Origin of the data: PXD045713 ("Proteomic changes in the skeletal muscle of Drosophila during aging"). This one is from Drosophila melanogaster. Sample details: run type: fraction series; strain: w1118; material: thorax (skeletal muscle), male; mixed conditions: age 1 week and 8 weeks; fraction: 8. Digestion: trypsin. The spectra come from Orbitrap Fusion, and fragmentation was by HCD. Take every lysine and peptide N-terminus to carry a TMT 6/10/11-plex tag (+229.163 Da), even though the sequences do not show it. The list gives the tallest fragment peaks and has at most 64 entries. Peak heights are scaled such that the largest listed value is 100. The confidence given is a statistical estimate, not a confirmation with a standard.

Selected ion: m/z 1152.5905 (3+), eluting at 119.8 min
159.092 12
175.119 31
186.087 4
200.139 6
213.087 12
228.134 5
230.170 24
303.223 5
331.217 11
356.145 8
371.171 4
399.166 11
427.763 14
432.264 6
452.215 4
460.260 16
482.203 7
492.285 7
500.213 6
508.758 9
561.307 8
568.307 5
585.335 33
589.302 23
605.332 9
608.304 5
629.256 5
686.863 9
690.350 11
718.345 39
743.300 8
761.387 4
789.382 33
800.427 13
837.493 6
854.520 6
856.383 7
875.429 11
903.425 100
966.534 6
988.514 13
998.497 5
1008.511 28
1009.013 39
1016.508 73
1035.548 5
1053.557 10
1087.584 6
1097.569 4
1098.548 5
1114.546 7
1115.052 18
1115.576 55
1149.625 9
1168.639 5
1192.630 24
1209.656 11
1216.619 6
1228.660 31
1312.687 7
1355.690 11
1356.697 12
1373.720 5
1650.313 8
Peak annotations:
  175.12 y1
  585.34 y5
  854.52 y7
  427.76 y7^2+
  492.29 y8^2+
  1209.66 y10
  605.33 y10^2+
  686.86 y11^2+
  800.43 y13^2+
  1008.51 y16^2+
  1114.55 y18^2+
  331.22 b1
  460.26 b2
  589.30 b3
  718.35 b4
  789.38 b5
  903.43 b6
  1016.51 b7
  1115.58 b8
  1228.66 b9
  568.31 y5-NH3
  837.49 y7-NH3
  966.53 y8-NH3
  1192.63 y10-NH3
  1355.69 y11-NH3
  998.50 b7-H2O
  1097.57 b8-H2O
  1098.55 b8-NH3
  303.22 a1
  432.26 a2
  561.31 a3
  690.35 a4
  761.39 a5
  875.43 a6
  988.51 a7
  1087.58 a8
  186.09 int. AN
  200.14 int. NL-CO
  213.09 int. PD
  228.13 int. NL
  356.15 int. PEE
  399.17 int. PDW
  500.21 int. PDWT
  629.26 int. PDWTE
  743.30 int. PDWTEN
  159.09 immonium W
  230.17 cleaved tag
  1009.01 y16^2+ 13C
  1356.70 y11-NH3 13C
Assignment: TEEEANLVLPDWTENIYPEEIRPLAER
Assignment confidence: very strong, 99%
Alternative assignments: none close
Modifications: only the fixed ones
Elemental formula: C151[13C]4H240N37[15N]O51
Monoisotopic mass: 3454.7459 Da
Precursor error: +1.1 ppm
Intensity explained: 88%
Bond coverage: 17 of 26
Protein's organism: Drosophila melanogaster
Neutral mass: 3454.750 Da